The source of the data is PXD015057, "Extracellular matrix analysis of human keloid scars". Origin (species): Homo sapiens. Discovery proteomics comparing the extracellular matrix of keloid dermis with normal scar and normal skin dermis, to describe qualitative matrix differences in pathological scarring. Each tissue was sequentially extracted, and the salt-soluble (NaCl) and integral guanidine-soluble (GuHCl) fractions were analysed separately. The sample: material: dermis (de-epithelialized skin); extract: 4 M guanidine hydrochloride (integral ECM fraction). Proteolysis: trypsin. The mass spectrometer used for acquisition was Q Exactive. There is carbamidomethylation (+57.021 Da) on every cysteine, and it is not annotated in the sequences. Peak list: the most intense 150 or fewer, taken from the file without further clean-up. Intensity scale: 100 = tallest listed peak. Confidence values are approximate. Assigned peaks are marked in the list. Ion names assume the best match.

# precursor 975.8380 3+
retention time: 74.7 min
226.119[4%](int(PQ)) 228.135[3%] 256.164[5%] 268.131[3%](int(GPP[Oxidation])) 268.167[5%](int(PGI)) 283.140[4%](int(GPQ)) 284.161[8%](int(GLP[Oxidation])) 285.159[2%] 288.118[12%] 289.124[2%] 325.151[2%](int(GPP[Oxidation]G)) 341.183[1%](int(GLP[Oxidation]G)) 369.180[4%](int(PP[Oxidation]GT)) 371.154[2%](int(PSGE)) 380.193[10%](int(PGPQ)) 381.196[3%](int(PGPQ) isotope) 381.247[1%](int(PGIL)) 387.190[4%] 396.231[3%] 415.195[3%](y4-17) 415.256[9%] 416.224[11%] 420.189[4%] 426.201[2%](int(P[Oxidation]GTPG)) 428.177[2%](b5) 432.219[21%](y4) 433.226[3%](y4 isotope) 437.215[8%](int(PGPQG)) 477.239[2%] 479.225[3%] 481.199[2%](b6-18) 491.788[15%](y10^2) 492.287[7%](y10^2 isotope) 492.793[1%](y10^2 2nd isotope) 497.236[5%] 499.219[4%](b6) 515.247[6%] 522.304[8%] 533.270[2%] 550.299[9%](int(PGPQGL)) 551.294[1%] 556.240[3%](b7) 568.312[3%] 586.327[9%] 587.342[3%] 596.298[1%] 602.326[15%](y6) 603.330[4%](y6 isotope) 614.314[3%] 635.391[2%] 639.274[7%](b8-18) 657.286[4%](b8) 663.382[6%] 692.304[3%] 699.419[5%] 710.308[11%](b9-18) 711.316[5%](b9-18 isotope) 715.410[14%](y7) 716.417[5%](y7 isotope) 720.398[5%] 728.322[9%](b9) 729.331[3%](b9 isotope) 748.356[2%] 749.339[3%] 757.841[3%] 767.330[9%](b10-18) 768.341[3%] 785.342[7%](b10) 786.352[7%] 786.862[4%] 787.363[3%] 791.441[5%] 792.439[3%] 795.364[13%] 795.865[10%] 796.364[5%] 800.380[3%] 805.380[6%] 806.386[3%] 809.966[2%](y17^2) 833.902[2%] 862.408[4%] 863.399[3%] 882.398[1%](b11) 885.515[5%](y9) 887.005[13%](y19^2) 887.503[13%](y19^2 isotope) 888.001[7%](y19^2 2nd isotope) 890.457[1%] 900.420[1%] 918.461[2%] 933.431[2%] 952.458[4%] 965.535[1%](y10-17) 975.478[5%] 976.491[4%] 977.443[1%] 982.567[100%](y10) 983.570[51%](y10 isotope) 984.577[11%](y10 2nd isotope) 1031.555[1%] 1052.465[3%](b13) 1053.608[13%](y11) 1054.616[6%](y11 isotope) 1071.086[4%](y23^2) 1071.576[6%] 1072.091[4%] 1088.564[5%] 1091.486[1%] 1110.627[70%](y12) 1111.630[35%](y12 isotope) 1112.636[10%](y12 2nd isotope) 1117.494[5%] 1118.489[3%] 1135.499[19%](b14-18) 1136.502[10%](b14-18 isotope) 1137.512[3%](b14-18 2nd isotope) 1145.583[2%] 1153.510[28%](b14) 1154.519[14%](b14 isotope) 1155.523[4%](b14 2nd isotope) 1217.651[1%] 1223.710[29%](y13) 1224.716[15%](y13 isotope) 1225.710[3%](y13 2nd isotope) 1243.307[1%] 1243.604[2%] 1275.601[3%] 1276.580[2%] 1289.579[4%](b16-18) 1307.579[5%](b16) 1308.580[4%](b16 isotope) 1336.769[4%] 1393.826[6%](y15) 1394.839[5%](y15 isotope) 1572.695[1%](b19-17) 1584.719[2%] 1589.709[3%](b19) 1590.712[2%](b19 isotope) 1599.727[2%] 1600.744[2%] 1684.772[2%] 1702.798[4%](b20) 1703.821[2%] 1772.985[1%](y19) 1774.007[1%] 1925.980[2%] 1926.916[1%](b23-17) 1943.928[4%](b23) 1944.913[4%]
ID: GPSGEAGTAGPP[Oxidation]GTPGPQGLLGAPGILGLP[Oxidation]GSR [0.70]
Observed mass: 2924.492 Da